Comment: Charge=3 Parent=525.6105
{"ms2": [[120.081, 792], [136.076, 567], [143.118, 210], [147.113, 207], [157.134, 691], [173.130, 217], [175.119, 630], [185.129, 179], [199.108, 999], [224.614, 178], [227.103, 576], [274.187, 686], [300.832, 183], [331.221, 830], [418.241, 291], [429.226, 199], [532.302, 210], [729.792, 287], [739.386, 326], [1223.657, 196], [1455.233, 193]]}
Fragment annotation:
199.108: a2
331.221: y2
175.119: y1
227.103: b2
136.076: immonium Y
739.386: y12^2
418.241: y6^2
532.302: y8^2
429.226: y3-NH3
Sequence: PEGLDIDYLLDRR
Conf.: high
Elemental formula: C69H111N19O23
Precursor mass error: -0.2 ppm
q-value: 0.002
From protein: Cryptic catabolic NAD-specific glutamate dehydrogenase GudB (gudB, P50735)
Organism: Bacillus subtilis
Precursor neutral mass: 1573.810 Da
Order not fixed by the main ion series: G3-D5, I6-D7, Y8-D11

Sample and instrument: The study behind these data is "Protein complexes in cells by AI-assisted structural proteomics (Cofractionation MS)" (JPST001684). The biological material was derived from Bacillus subtilis subsp. subtilis str. 168. The sample: strain: 168. Digest: trypsin. Note that the instrument was Q Exactive.